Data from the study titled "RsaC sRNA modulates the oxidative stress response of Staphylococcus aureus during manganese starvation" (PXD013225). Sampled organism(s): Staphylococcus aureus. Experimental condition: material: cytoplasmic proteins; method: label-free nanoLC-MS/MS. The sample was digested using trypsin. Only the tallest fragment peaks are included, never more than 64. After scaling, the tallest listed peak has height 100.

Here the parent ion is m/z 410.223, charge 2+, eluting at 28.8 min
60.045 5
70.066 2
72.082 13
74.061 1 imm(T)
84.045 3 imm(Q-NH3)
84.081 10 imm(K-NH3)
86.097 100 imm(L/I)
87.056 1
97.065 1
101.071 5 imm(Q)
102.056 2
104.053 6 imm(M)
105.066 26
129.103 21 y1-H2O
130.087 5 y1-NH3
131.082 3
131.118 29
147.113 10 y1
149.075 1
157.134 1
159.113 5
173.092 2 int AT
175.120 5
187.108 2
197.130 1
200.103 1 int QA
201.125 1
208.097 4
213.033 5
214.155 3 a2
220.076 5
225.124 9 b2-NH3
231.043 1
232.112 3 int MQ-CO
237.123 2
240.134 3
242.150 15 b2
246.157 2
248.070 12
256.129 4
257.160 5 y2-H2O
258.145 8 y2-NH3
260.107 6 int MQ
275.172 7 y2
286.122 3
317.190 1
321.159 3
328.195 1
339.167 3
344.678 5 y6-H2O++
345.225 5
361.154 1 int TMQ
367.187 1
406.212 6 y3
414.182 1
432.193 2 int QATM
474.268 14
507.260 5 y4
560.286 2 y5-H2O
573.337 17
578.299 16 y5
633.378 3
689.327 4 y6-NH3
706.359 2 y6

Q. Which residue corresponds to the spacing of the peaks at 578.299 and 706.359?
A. Gap: 128.060 | Match: glutamine (Q) | Residue mass: 128.059

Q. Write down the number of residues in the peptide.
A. 7 amino acid residues.

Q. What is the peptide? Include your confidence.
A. LQATMQK, probability 99%